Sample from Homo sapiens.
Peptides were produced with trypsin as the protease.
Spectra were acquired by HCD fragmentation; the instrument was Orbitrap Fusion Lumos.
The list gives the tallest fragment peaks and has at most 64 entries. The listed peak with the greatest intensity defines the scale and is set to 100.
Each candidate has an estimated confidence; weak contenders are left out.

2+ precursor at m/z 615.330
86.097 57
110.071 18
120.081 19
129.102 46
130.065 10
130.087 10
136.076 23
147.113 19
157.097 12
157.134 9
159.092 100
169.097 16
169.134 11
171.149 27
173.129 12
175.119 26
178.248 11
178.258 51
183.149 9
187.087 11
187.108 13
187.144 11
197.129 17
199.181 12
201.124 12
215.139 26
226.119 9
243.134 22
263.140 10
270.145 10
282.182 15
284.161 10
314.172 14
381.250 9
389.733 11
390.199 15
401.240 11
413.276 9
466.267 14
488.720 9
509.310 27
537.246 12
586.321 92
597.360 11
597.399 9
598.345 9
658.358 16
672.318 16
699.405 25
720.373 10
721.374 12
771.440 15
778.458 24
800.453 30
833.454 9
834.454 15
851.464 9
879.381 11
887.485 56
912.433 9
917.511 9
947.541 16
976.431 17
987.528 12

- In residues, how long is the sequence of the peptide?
  11 residues.

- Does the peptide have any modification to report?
  No, none to report.

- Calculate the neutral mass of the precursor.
  The m/z less the proton mass (1.00728), all multiplied by 2, is 1228.645 Da.

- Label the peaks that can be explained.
  y_1 +K (147.11) | y_3 +NE (390.20) | y_5 +PV (586.32) | y_6 +L (699.41) | y_7 +T (800.45) | y_8 +S (887.49) | b_2 +GV (157.10) | y_1-NH3 (130.09) | a_2 (129.10) | Imm-L/I (86.10) | Imm-W (159.09)

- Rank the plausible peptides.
  GVWSTLPVNEK
Match confidence: very strong

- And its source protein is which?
  YTH domain-containing protein 1 (YTHDC1, Q96MU7), residues 375 to 385.